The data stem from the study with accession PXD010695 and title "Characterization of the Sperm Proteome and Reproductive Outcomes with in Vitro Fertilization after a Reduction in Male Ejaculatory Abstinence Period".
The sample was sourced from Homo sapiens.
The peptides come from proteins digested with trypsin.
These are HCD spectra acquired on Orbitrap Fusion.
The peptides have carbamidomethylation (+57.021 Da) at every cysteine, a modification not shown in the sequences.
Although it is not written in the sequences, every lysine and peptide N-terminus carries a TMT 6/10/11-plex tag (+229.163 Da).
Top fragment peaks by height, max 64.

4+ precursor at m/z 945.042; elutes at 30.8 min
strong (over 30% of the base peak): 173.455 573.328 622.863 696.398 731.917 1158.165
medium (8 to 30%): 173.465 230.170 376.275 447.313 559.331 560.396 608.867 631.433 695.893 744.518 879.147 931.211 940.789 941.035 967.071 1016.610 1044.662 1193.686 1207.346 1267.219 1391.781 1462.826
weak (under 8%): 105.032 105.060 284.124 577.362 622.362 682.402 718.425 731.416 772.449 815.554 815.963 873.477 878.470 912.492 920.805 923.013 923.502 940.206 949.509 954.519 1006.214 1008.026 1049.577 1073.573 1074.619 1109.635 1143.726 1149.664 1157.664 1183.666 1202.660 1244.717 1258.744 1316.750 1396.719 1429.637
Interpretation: KLGNNCVFAPADVTSEKDVQTALALAK
Certainty: 0.99
Also possible: none found
Modified residues: only the fixed ones; Formula: C156[13C]16H286N38[15N]4O49S; Calculated mass: 3776.1318 Da; Bonds covered: 18 of 26; Protein: 3-hydroxyacyl-CoA dehydrogenase type-2 (HSD17B10, Q99714)
Fragment ions:
376.28,y1
447.31,y2
560.40,y3
631.43,y4
744.52,y5
815.55,y6
1044.66,y8
1143.73,y9
1258.74,y10
967.07,y14^2+
1016.61,y15^2+
1109.64,y17^2+
1158.17,y18^2+
772.45,y18^3+
1193.69,y19^2+
1267.22,y20^2+
1316.75,y21^2+
573.33,b6^2+
1244.72,b7
622.86,b7^2+
1391.78,b8
696.40,b8^2+
1462.83,b9
731.92,b9^2+
815.96,b11^2+
873.48,b12^2+
923.01,b13^2+
954.52,b20^3+
1049.58,b23^3+
1149.66,y18-NH3^2+
940.79,parent-NH3^4+
284.12,PAD internal
230.17,cleaved tag
941.04,parent-NH3^4+ 13C